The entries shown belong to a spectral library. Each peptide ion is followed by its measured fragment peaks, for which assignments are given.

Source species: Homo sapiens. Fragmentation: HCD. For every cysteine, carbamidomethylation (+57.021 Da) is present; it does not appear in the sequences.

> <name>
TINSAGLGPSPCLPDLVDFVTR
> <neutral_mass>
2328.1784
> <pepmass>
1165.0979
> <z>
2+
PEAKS
peak(175.120, 3) = y1; peak(187.108, 13); peak(187.144, 6) = a2; peak(215.139, 4) = b2; peak(228.135, 4) = IN internal; peak(233.165, 4); peak(234.144, 4); peak(261.161, 5)
peak(268.165, 3) = LGP internal; peak(276.167, 3) = y2; peak(329.182, 10) = b3; peak(330.141, 4) = NSAG internal; peak(375.234, 4) = y3; peak(381.213, 5); peak(398.202, 3) = b4-H2O; peak(413.171, 3)
peak(443.221, 4); peak(451.227, 4); peak(469.239, 6) = b5-H2O; peak(509.239, 3); peak(522.303, 17) = y4; peak(526.260, 18) = b6-H2O; peak(544.275, 10) = b6; peak(637.329, 13) = y5
peak(639.349, 5) = b7-H2O; peak(640.332, 5) = b7-NH3; peak(657.358, 5) = b7; peak(679.336, 4); peak(697.360, 4) = b8-NH3; peak(716.370, 6) = y12^2+; peak(716.871, 9) = y12^2+ iso1; peak(736.397, 11) = y6
peak(836.927, 6) = y15^2+; peak(837.423, 10) = y15^2+ iso1; peak(849.486, 20) = y7; peak(850.469, 5); peak(853.438, 4); peak(921.974, 11) = y17^2+; peak(930.293, 4); peak(937.502, 3)
peak(953.139, 4); peak(962.699, 3); peak(989.541, 6); peak(1059.599, 4); peak(1061.563, 61) = y9; peak(1111.522, 4); peak(1122.571, 3); peak(1156.105, 4) = precursor-H2O^2+
peak(1174.630, 6); peak(1261.608, 4); peak(1268.645, 4) = b13; peak(1318.707, 4); peak(1431.730, 60) = y12; peak(1433.755, 5); peak(1447.792, 25); peak(1448.774, 19)
peak(1507.705, 4); peak(1518.765, 5) = y13; peak(1615.815, 74) = y14; peak(1672.840, 100) = y15; peak(1741.829, 5); peak(1785.935, 5) = y16; peak(1842.966, 23) = y17; peak(1844.935, 4)
END
Confidence: 99%

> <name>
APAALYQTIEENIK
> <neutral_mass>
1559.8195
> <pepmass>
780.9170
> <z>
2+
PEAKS
peak(101.071, 9) = imm(Q); peak(102.055, 11) = imm(E); peak(110.071, 40); peak(115.086, 6); peak(116.071, 8); peak(120.081, 45); peak(129.102, 35) = y1-H2O; peak(130.086, 9) = y1-NH3
peak(136.075, 36) = imm(Y); peak(141.102, 43) = a2; peak(147.113, 17) = y1; peak(159.092, 10); peak(169.097, 71) = b2; peak(169.133, 5); peak(183.149, 10); peak(185.092, 8)
peak(187.108, 6); peak(187.144, 8) = TI-CO internal; peak(197.128, 6) = TI-H2O internal; peak(201.123, 9); peak(211.144, 8); peak(213.087, 11); peak(215.138, 12) = TI internal; peak(222.124, 10) = b3-H2O
peak(231.096, 5); peak(240.134, 100) = b3; peak(243.133, 8) = IE internal; peak(256.165, 6) = AAL internal; peak(260.196, 7) = y2; peak(283.175, 19) = a4; peak(292.129, 10) = YQ internal; peak(311.171, 38) = b4
peak(325.223, 15); peak(326.169, 5); peak(353.218, 18) = PAAL internal; peak(355.124, 6) = EEN-H2O internal; peak(357.214, 6) = y3-NH3; peak(373.134, 8) = EEN internal; peak(374.240, 12) = y3; peak(375.164, 6)
peak(396.260, 17) = a5; peak(398.166, 8); peak(424.256, 11) = b5; peak(469.242, 6); peak(485.271, 6) = y4-H2O; peak(497.237, 6); peak(503.282, 13) = y4; peak(622.291, 8)
peak(632.326, 17) = y5; peak(679.334, 9); peak(723.375, 10); peak(735.379, 6); peak(745.408, 11) = y6; peak(836.427, 12); peak(846.455, 18) = y7; peak(918.426, 6)
peak(949.509, 11); peak(957.489, 10) = y8-NH3; peak(974.516, 8) = y8; peak(1048.580, 6); peak(1137.579, 20) = y9; peak(1233.658, 5); peak(1250.656, 9) = y10; peak(1348.686, 6)
END
Confidence: 99%

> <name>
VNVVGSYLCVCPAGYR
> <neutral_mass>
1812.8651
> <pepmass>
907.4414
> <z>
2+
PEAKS
peak(129.102, 39); peak(130.086, 9); peak(133.043, 6) = imm(C(cam)); peak(136.075, 31) = imm(Y); peak(138.054, 9); peak(147.113, 9); peak(159.091, 6); peak(175.119, 33) = y1
peak(200.137, 7); peak(201.122, 7); peak(201.794, 6); peak(214.118, 100) = b2; peak(286.141, 8); peak(313.185, 51) = b3; peak(330.063, 8); peak(437.231, 9)
peak(457.724, 8); peak(555.743, 9); peak(563.289, 20) = y5; peak(567.611, 9); peak(723.321, 40) = y6; peak(809.444, 11); peak(810.466, 9); peak(872.463, 19)
peak(927.457, 11); peak(982.422, 47) = y8; peak(1095.502, 52) = y9; peak(1176.531, 13); peak(1249.676, 13); peak(1258.571, 18) = y10; peak(1345.585, 14) = y11; peak(1402.616, 77) = y12
peak(1501.681, 40) = y13
END
Confidence: 99%

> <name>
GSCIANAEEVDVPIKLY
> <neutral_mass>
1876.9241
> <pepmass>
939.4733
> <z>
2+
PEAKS
peak(120.081, 8); peak(129.103, 90); peak(133.043, 38) = imm(C(cam)); peak(136.076, 15) = imm(Y); peak(138.054, 5); peak(159.091, 4); peak(183.149, 20) = PI-CO internal; peak(196.072, 12)
peak(197.128, 5) = VP internal; peak(204.086, 4); peak(211.144, 30) = PI internal; peak(216.098, 6); peak(242.186, 12) = IK internal; peak(246.127, 14) = CI-CO internal; peak(248.070, 6) = SC internal; peak(259.087, 5)
peak(274.121, 10) = CI internal; peak(275.080, 8); peak(287.081, 53) = b3-H2O; peak(295.166, 7) = y2; peak(299.172, 13) = IAN internal; peak(305.092, 48) = b3; peak(327.167, 22); peak(339.239, 64) = PIK internal
peak(345.157, 5) = CIA internal; peak(370.209, 5) = IANA internal; peak(376.125, 5); peak(383.265, 15); peak(390.109, 14); peak(390.180, 7) = a4; peak(398.203, 7); peak(418.177, 10) = b4
peak(423.261, 51) = y3; peak(434.312, 13); peak(442.266, 13); peak(444.181, 4); peak(452.323, 59) = PIKL internal; peak(461.218, 7) = a5; peak(471.201, 7) = b5-H2O; peak(489.209, 9) = b5
peak(495.214, 4); peak(503.189, 6); peak(551.390, 6); peak(558.232, 6); peak(572.248, 4); peak(586.226, 18) = b6-NH3; peak(633.398, 100) = y5; peak(657.268, 13) = b7-NH3
peak(674.292, 7) = b7; peak(729.308, 6); peak(732.467, 16) = y6; peak(772.401, 8); peak(786.311, 5) = b8-NH3; peak(847.497, 7) = y7; peak(876.447, 6); peak(946.556, 4) = y8
peak(1075.609, 7) = y9; peak(1184.651, 13); peak(1204.648, 13) = y10; peak(1213.657, 11); peak(1275.686, 12) = y11; peak(1279.674, 5); peak(1389.726, 14) = y12; peak(1460.766, 21) = y13
END
Confidence: 99%

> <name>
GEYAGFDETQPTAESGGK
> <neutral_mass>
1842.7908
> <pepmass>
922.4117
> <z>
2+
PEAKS
peak(129.066, 4); peak(129.103, 13) = y1-H2O; peak(136.076, 33) = imm(Y); peak(147.113, 11) = y1; peak(175.118, 4); peak(187.071, 7) = b2; peak(207.112, 3); peak(235.107, 8)
peak(240.097, 56); peak(240.134, 3); peak(258.144, 9); peak(261.155, 4) = y3; peak(276.155, 14); peak(277.117, 7); peak(293.112, 3); peak(300.119, 27)
peak(304.160, 4); peak(311.135, 12); peak(312.118, 7); peak(329.144, 8); peak(348.190, 12) = y4; peak(350.135, 28) = b3; peak(371.111, 4); peak(371.156, 95)
peak(391.159, 6) = AGFD internal; peak(421.170, 4) = b4; peak(423.160, 4); peak(423.223, 63); peak(440.176, 10); peak(442.856, 4); peak(477.237, 12); peak(500.199, 100)
peak(534.255, 11); peak(548.263, 9) = y6; peak(552.267, 26); peak(577.269, 4); peak(605.267, 7); peak(623.302, 18); peak(647.269, 14); peak(678.352, 9)
peak(722.821, 4); peak(728.355, 8) = y8-H2O; peak(731.296, 4); peak(734.337, 3); peak(746.367, 91) = y8; peak(751.357, 4); peak(857.392, 10) = y9-NH3; peak(862.396, 44)
peak(874.424, 10) = y9; peak(900.927, 22); peak(904.405, 12); peak(905.398, 14); peak(946.389, 12); peak(975.476, 18) = y10; peak(1041.434, 21); peak(1098.450, 21)
peak(1100.441, 3); peak(1104.515, 13) = y11; peak(1219.543, 34) = y12; peak(1314.646, 11); peak(1366.609, 15) = y13; peak(1423.638, 31) = y14; peak(1445.628, 3); peak(1494.656, 9) = y15
END
Confidence: 90%

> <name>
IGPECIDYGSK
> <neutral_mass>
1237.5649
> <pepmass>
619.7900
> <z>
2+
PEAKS
peak(115.086, 9); peak(120.080, 9); peak(127.086, 31) = GP-CO internal; peak(129.102, 44) = y1-H2O; peak(130.086, 10) = y1-NH3; peak(133.042, 13) = imm(C(cam)); peak(136.075, 48) = imm(Y); peak(143.117, 13) = a2
peak(147.112, 19) = y1; peak(155.081, 34) = GP internal; peak(157.096, 11); peak(171.112, 19) = b2; peak(175.119, 32); peak(199.107, 33) = PE-CO internal; peak(201.123, 8); peak(216.134, 5) = y2-H2O
peak(217.081, 5); peak(225.921, 4); peak(227.102, 38) = PE internal; peak(232.138, 4); peak(234.144, 19) = y2; peak(240.133, 5); peak(249.090, 4); peak(249.159, 23)
peak(256.128, 10); peak(277.153, 4); peak(284.124, 18) = GPE internal; peak(288.202, 76); peak(291.166, 20) = y3; peak(301.148, 4); peak(303.640, 9); peak(307.081, 4)
peak(307.114, 75); peak(335.119, 17); peak(369.211, 8); peak(375.233, 10); peak(387.129, 8) = PEC internal; peak(389.147, 5) = CID internal; peak(454.228, 54) = y4; peak(504.273, 10)
peak(525.729, 4) = y9-H2O^2+; peak(534.736, 100) = y9^2+; peak(563.244, 25) = y10^2+; peak(569.256, 31) = y5; peak(587.295, 4); peak(588.344, 5); peak(604.300, 17); peak(615.247, 21) = PECID internal
peak(675.371, 9); peak(682.339, 25) = y6; peak(719.330, 23); peak(765.798, 12); peak(795.425, 4); peak(827.361, 10); peak(829.839, 5); peak(832.407, 11)
peak(833.416, 25); peak(835.403, 13); peak(842.369, 74) = y7; peak(953.396, 14) = y8-H2O; peak(964.453, 19); peak(971.410, 37) = y8; peak(1068.454, 11) = y9; peak(1125.486, 35) = y10
END
Confidence: 99%